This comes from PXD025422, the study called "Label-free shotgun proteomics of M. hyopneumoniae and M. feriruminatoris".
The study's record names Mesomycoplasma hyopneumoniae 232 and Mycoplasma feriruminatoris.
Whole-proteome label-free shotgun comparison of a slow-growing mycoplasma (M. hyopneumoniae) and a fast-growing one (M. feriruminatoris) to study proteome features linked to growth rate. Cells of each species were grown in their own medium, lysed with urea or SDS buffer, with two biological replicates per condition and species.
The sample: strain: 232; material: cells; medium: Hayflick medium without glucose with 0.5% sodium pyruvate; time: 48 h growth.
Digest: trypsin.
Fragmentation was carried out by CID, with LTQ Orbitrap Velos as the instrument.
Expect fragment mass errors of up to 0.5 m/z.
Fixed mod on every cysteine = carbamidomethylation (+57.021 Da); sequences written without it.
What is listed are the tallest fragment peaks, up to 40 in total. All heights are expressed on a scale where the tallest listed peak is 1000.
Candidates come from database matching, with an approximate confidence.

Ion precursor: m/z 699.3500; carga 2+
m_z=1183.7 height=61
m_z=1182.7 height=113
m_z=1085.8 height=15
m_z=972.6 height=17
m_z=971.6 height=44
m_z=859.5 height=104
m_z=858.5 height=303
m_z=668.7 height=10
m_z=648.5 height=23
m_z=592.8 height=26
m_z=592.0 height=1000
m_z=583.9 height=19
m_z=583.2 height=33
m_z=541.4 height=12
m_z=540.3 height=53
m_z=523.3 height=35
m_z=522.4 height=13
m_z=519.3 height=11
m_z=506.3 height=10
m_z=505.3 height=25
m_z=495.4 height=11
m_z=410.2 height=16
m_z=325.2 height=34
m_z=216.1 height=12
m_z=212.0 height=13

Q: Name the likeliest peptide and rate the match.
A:
1. TNPNLPIEEQDK | very high, 99%

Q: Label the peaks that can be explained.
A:
b4-NH3 410.2
y4 519.3
b5-NH3 523.3
b5 540.3
b5 13C 541.4
y10²⁺ 592.0
y5 648.5
y7 858.5
y7 13C 859.5
y8 971.6
y8 13C 972.6
y10 1182.7
y10 13C 1183.7

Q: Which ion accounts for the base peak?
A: m/z 592.0: y10²⁺, the last 10 residues (PNLPIEEQDK), charge 2+.